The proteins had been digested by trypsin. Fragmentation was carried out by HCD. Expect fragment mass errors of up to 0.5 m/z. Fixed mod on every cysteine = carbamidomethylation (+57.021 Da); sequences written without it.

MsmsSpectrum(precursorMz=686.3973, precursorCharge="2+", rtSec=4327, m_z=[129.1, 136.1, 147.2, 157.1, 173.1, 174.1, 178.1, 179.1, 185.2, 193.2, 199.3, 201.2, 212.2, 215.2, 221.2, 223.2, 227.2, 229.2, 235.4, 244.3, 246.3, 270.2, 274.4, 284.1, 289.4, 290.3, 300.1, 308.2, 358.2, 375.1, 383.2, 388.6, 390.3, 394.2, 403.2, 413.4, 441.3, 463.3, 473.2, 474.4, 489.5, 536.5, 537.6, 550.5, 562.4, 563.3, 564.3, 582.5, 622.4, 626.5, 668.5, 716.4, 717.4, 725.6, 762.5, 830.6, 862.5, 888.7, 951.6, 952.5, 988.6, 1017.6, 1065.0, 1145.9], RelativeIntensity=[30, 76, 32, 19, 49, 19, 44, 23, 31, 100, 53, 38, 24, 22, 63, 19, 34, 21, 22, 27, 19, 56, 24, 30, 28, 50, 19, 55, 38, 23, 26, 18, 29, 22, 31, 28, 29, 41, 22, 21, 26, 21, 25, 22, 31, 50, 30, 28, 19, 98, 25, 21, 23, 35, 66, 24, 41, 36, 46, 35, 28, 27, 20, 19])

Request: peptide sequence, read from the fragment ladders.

The precursor ion at m/z 686.3973 carries charge 2+, so its neutral mass is 1370.780 Da.

y series, C-terminal end first, starting from the mass of water plus a proton (19.018):
y1 147.2: +128.2 = K/Q
y2 244.3: +97.1 = P
y? 626.5: +382.2 = a gap that this step does not resolve
y? 725.6: +99.1 = V
y? 888.7: +163.1 = Y
y? 1017.6: +128.9 = E
y? 1145.9: +128.3 = K/Q
Remainder from the last y ion to MH+: 225.9 = a gap that could be E + P, or L/I + L/I

Putting the steps together: (225.9 Da)(K/Q)EYV(382.2 Da)P(K/Q). This is not a full sequence.

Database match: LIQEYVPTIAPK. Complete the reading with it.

- LI: calculated 226.168, observed 225.9
- PTIA: calculated 382.222, observed 382.2
Total: 1370.781 Da calculated, 1370.780 Da from the precursor.

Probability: 99%
Marked peaks:
- 147.2: y1
- 244.3: y2
- 626.5: y6
- 725.6: y7
- 888.7: y8
- 1017.6: y9
- 1145.9: y10
- 227.2: b2
- 129.1: y1-H2O
- 199.3: a2
- 136.1: immonium Y